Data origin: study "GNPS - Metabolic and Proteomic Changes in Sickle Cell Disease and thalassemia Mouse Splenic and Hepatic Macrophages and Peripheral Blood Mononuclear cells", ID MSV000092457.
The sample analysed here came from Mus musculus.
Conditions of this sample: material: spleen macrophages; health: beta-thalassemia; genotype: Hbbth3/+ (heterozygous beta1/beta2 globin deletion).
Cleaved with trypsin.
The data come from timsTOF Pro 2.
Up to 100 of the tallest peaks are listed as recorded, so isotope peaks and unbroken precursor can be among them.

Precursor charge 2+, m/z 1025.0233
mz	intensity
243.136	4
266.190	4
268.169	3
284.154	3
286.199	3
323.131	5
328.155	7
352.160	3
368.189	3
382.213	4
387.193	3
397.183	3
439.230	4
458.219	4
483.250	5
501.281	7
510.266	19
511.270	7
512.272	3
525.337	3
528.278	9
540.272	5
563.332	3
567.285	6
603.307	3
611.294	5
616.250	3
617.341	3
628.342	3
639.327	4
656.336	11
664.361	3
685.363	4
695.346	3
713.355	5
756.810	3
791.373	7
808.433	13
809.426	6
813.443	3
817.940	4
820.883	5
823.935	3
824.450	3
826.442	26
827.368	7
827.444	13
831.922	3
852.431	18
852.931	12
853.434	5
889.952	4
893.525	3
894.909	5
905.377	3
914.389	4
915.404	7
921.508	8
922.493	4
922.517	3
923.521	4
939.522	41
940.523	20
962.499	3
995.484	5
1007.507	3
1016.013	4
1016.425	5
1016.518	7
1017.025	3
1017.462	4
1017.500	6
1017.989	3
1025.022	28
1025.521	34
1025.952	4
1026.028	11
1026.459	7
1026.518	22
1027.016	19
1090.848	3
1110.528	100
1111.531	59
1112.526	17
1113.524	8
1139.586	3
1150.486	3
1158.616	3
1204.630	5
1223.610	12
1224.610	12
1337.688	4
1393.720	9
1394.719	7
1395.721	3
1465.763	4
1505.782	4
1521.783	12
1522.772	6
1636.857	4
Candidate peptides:
1. AGAAGSLGAGLIPVSSELC(cam)YR - 99%
Calculated mass: 2048.0361 Da
Mass error: -2.0 ppm
Share of listed intensity explained: 70%
Order taken from the database: A1-A4, G8-A9, P13-V14, S16-E17, L18-R21
Ions assigned:
243.136: EL internal
328.155: b5
397.183: b6-H2O
510.266: b7-H2O
511.270: b7-H2O isotope
512.272: b7-H2O 2nd isotope
528.278: b7
567.285: b8-H2O
603.307: y10-H2O++
611.294: y4
628.342: a9
656.336: b9
685.363: a10
695.346: b10-H2O
713.355: b10
808.433: b11-H2O
809.426: y15-NH3++
817.940: y15++
826.442: b11
827.368: y6
827.444: b11 isotope
852.431: y16-H2O++
852.931: y16-H2O++ isotope
853.434: y16-H2O++ 2nd isotope
889.952: y17++
914.389: y7
921.508: b12-H2O
922.517: b12-H2O isotope
939.522: b12
940.523: b12 isotope
1016.013: precursor-H2O++
1016.518: precursor-NH3++
1017.025: precursor-NH3++ isotope
1025.022: precursor++
1025.521: precursor++ isotope
1026.028: precursor++ 2nd isotope
1110.528: y9
1111.531: y9 isotope
1112.526: y9 2nd isotope
1113.524: y9 3rd isotope
1223.610: y10
1224.610: y10 isotope
1393.720: y12
1394.719: y12 isotope
1395.721: y12 2nd isotope
1521.783: y14